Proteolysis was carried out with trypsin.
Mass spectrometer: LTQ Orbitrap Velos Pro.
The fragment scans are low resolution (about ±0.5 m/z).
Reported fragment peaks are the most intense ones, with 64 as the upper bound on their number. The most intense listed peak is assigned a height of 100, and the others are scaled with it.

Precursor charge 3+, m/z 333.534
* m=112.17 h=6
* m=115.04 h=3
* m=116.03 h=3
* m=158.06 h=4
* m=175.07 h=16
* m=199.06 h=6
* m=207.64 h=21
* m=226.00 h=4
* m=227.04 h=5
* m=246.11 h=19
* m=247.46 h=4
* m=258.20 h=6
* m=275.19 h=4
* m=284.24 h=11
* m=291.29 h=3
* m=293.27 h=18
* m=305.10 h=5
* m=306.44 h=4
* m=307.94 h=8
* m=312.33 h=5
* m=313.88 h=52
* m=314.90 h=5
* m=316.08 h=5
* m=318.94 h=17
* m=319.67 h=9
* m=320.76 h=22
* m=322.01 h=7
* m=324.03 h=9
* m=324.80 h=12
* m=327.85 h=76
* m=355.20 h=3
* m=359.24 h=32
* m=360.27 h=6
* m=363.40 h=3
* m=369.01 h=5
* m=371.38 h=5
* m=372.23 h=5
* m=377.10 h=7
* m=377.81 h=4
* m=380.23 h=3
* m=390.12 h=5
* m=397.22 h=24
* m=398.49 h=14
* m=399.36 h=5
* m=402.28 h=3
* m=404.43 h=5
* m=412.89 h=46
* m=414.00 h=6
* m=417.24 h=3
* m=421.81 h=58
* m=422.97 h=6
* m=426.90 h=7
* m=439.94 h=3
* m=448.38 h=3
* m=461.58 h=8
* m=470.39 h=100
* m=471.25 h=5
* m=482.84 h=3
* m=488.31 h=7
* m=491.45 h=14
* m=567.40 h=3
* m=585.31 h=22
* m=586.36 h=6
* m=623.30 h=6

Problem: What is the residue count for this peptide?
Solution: 8 residues.

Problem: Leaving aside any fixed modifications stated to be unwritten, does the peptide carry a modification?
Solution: No, nothing to report.

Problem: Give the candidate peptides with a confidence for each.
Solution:
* RTRPELAR [confident]

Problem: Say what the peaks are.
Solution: 175.07 y1, 207.64 b3^2+, 246.11 y2, 258.20 b2, 284.24 y5-H2O^2+, 293.27 y5^2+, 320.76 b5^2+, 327.85 parent-H2O^3+, 359.24 y3, 360.27 y3 M+1, 397.22 b3-NH3, 412.89 b7^2+, 421.81 y7^2+, 488.31 y4, 585.31 y5, 586.36 y5 M+1